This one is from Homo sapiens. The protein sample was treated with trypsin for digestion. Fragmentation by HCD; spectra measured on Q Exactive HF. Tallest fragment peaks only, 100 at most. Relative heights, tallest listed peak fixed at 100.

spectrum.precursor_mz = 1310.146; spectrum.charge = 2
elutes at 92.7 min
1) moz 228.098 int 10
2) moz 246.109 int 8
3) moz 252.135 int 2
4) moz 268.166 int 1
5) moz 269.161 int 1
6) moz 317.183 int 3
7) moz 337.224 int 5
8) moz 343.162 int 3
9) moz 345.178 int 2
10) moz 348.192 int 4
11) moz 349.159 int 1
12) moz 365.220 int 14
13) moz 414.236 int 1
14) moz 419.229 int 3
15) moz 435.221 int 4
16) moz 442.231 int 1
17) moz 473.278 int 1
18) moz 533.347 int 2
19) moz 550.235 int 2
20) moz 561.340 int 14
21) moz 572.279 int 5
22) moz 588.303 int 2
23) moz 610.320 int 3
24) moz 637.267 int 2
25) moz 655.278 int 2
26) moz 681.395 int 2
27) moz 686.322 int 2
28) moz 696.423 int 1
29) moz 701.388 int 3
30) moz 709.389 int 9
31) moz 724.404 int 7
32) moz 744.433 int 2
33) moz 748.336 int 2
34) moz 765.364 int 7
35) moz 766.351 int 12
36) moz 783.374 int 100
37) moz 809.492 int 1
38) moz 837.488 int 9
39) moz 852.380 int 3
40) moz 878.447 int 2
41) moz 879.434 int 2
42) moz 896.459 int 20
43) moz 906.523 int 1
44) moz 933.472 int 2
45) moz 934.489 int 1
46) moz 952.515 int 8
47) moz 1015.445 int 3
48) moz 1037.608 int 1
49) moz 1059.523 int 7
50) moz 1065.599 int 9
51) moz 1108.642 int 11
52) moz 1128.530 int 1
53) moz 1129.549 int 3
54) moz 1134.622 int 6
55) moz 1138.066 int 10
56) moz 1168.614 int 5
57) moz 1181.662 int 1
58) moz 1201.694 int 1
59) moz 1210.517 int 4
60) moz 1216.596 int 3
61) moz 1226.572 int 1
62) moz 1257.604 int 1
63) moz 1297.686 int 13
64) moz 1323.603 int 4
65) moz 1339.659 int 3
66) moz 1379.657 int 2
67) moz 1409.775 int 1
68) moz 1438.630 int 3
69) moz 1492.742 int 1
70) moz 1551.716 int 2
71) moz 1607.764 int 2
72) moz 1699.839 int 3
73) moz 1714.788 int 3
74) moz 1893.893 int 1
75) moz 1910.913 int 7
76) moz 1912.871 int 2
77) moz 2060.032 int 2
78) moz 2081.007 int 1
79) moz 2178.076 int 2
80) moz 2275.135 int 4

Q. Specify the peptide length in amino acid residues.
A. The peptide is 24 residues long.

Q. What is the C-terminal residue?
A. K (lysine).

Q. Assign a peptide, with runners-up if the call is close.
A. SSAVPPGLPVYLDLC[Trioxidation]YIPNHSNSK
ID confidence: probable, 90%

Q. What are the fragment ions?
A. 348.192 is y3, 435.221 is y4, 572.279 is y5, 686.322 is y6, 783.374 is y7, 896.459 is y8, 1059.523 is y9, 1210.517 is y10, 1323.603 is y11, 1438.630 is y12, 1551.716 is y13, 1714.788 is y14, 1910.913 is y16, 2081.007 is y18, 2178.076 is y19, 2275.135 is y20, 1138.066 is y20 2+, 246.109 is b3, 345.178 is b4, 442.231 is b5, 709.389 is b8, 1181.662 is b12, 1409.775 is b14, 765.364 is y7-H2O, 766.351 is y7-NH3, 878.447 is y8-H2O, 879.434 is y8-NH3, 1893.893 is y16-NH3, 1129.549 is y20-NH3 2+, 228.098 is b3-H2O, 317.183 is a4, 414.236 is a5, 681.395 is a8, 252.135 is int PPG, 268.166 is int AVP, 365.220 is int AVPP, 473.278 is int LPVY, 550.235 is int PNHSN, 561.340 is int PPGLPV, 588.303 is int PVYLD, 637.267 is int PNHSNS, 701.388 is int PVYLDL

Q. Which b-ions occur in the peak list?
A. b3, b4, b5, b8, b12 and b14.

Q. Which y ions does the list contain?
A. y3, y4, y5, y6, y7, y8, y9, y10, y11, y12, y13, y14, y16, y18, y19 and y20.

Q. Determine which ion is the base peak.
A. The peak at m/z 783.374 is assigned to y7, which represents the last 7 residues (PNHSNSK), charge 1+.